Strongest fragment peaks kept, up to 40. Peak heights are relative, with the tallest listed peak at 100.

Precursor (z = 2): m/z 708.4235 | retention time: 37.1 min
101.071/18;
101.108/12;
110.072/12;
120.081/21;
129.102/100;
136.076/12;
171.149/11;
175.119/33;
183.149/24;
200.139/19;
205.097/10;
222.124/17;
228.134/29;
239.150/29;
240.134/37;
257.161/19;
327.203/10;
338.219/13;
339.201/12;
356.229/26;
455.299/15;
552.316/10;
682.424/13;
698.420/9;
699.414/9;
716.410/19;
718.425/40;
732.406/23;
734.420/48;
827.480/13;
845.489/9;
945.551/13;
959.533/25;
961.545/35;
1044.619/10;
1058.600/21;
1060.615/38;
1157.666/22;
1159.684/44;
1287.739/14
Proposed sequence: KQVVNIP(+15.99)SFIVR (prob. 0.70)
Observed mass: 1414.832 Da
Annotated peaks: 101.071 [imm. Q], 101.108 [a1], 120.081 [imm. F], 175.119 [y1], 200.139 [int. QV-CO], 228.134 [int. QV], 239.150 [b2-H2O], 240.134 [b2-NH3], 257.161 [b2], 327.203 [int. QVV], 338.219 [b3-H2O], 339.201 [b3-NH3], 356.229 [b3], 455.299 [b4], 552.316 [b5-NH3], 682.424 [b6], 699.414 [prec-H2O^2], 716.410 [y6-H2O], 734.420 [y6], 961.545 [y8], 1060.615 [y9], 1159.684 [y10], 1287.739 [y11]

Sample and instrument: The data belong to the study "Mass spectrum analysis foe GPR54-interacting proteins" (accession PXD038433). The biological source of the sample is Mus musculus. Experimental condition: strain: RAW264.7; material: macrophage cell line whole-cell lysate; time: 20 minutes; extract: anti-Gpr54 immunoprecipitation, on-bead tryptic digest. Enzyme used for proteolysis: trypsin. Spectra from Q Exactive, fragmentation method HCD.